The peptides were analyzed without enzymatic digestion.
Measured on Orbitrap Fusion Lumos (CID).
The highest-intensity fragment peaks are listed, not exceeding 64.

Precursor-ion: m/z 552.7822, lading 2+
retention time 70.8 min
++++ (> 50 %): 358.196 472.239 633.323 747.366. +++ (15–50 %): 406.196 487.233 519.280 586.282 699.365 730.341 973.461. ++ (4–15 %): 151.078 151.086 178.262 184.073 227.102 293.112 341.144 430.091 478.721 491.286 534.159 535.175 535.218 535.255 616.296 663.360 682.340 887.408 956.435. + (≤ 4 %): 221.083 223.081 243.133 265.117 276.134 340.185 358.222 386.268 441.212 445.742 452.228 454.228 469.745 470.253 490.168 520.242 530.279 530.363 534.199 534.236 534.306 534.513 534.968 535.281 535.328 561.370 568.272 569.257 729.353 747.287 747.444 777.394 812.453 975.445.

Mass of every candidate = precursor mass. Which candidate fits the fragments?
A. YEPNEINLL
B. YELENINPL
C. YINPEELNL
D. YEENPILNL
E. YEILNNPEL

YEILNNPEL, option E.

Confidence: 0.99
Peak annotations: 633.32 b5; 472.24 y4; 358.20 y3; 747.37 b6; 586.28 y5; 973.46 b8; 519.28 b4; 699.37 y6; 406.20 b3; 730.34 b6-17; 293.11 b2; 956.44 b8-17; 227.10 int. PE; 616.30 b5-17; 682.34 y6-17; 491.29 a4; 341.14 int. NPE; 454.23 y4-18; 812.45 y7; 569.26 y5-17; 729.35 b6-18; 340.19 y3-18; 265.12 a2; 243.13 y2-18; 568.27 y5-18